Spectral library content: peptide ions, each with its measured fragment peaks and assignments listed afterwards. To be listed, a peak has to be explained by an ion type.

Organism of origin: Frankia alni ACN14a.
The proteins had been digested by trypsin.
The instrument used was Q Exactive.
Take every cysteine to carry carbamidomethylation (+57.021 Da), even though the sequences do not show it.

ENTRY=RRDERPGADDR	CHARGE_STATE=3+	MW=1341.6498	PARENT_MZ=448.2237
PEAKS
112.0873 ... 9 imm R-NH3
157.1084 ... 8 b2 2+
175.1193 ... 65 y1
290.1462 ... 94 y2
313.2112 ... 9 b2
357.1933 ... 12 b5 2+
393.6943 ... 8 y7 2+
411.2095 ... 11 b3-NH3
442.2215 ... 43 parent-H2O 3+
442.5507 ... 100 parent-NH3 3+
458.2180 ... 96 y8 2+
515.7312 ... 12 y9 2+
518.2589 ... 13 b9-H2O 2+
518.7524 ... 37 b9-NH3 2+
527.2642 ... 42 b9 2+
576.2615 ... 9 b10-NH3 2+
584.7755 ... 15 b10 2+
630.2847 ... 21 y6
P(correct): 99%

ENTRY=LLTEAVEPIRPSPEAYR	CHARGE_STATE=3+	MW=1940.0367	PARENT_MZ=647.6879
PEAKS
136.0760 ... 7 imm Y
175.1191 ... 32 y1
199.1806 ... 45 a2
203.1027 ... 8 internal-TE-CO
227.1757 ... 19 b2
231.0976 ... 11 internal-TE
302.1339 ... 8 internal-TEA
409.2188 ... 9 y3
593.3224 ... 38 y10 2+
657.8433 ... 19 y11 2+
707.3791 ... 30 y12 2+
742.8967 ... 54 y13 2+
807.4191 ... 31 y14 2+
819.4004 ... 11 y7
857.9421 ... 100 y15 2+
914.4810 ... 17 y16 2+
1168.6033 ... 6 y10-NH3
P(correct): 99%